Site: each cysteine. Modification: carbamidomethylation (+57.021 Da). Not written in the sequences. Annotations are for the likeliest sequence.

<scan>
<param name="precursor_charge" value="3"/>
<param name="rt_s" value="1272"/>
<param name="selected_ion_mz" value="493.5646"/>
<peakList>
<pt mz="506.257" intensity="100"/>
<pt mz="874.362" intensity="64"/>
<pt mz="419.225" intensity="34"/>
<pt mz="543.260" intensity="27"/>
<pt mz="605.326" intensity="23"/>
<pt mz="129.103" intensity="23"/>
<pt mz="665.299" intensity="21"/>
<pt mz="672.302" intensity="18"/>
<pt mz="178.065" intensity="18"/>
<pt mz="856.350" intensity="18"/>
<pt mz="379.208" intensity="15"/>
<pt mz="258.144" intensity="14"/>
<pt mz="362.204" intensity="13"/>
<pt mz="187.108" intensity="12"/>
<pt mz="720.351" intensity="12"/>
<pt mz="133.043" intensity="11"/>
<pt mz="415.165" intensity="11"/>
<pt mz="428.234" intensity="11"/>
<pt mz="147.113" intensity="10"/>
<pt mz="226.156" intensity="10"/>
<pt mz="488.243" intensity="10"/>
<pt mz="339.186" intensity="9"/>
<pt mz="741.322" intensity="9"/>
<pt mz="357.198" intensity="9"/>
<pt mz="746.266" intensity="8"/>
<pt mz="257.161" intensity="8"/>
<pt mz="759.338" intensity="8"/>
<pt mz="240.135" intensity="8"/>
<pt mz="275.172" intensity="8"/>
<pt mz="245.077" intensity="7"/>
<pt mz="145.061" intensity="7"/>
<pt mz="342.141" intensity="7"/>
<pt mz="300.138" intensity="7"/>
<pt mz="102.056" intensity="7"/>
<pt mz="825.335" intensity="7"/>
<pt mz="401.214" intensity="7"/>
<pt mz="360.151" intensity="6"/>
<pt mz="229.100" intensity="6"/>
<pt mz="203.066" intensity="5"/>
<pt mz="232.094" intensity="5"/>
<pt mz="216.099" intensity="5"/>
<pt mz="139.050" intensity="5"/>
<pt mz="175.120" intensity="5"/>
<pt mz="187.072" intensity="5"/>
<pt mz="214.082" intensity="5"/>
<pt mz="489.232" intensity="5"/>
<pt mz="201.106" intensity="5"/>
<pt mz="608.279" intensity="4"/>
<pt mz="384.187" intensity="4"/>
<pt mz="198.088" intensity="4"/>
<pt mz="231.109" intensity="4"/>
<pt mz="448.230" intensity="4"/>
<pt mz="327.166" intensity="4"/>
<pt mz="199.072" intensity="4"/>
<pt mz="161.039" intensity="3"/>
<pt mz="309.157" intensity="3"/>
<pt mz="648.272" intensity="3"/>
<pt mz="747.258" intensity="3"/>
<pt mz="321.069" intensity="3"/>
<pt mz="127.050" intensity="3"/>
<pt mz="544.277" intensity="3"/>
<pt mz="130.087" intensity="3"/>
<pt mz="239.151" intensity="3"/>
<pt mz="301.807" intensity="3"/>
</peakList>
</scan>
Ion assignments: 147.113 -> y1+ +K | 275.172 -> y2+ +Q | 362.204 -> y3+ +S | 419.225 -> y4+ +G | 506.257 -> y5+ +S | 605.326 -> y6+ +V | 720.351 -> y7+ +D | 226.156 -> b2+ +KP | 357.198 -> b3+ +M | 428.234 -> b4+ +A | 543.260 -> b5+ +D | 672.302 -> b6+ +E | 759.338 -> b7+ +S | 874.362 -> b8+ +D | 129.103 -> y1-H2O+ | 130.087 -> y1-NH3+ | 257.161 -> y2-H2O+ | 258.144 -> y2-NH3+ | 401.214 -> y4-H2O+ | 488.243 -> y5-H2O+ | 489.232 -> y5-NH3+ | 339.186 -> b3-H2O+ | 741.322 -> b7-H2O+ | 856.350 -> b8-H2O+ | 127.050 -> internal SG-H2O | 145.061 -> internal SG | 187.072 -> internal AD | 187.108 -> internal VS | 198.088 -> internal SQ-H2O | 201.106 -> internal PM-CO | 203.066 -> internal SD | 214.082 -> internal SGS-H2O | 216.099 -> internal SQ | 229.100 -> internal PM | 232.094 -> internal SGS | 245.077 -> internal DE | 300.138 -> internal PMA | 360.151 -> internal SGSQ | 415.165 -> internal PMAD | 102.056 -> immonium E
Proposed sequence: KPMADESDVSGSQK
Estimated probability: 99%
PTMs: none
Monoisotopic mass: 1477.6719 Da
Error: +0.1 ppm
Intensity explained: 78%
Bond coverage: 12 of 13
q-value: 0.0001
Protein's organism: Mus musculus

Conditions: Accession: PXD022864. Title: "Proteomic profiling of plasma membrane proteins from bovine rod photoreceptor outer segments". Organisms in this study: Bos taurus and Mus musculus. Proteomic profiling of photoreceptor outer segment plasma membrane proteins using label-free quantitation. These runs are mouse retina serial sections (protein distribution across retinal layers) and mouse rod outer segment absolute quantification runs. Recorded for this sample: material: retina serial section; section number: 3. The sample was digested using trypsin. The mass spectrometer used was Q Exactive HF, with HCD as the fragmentation method.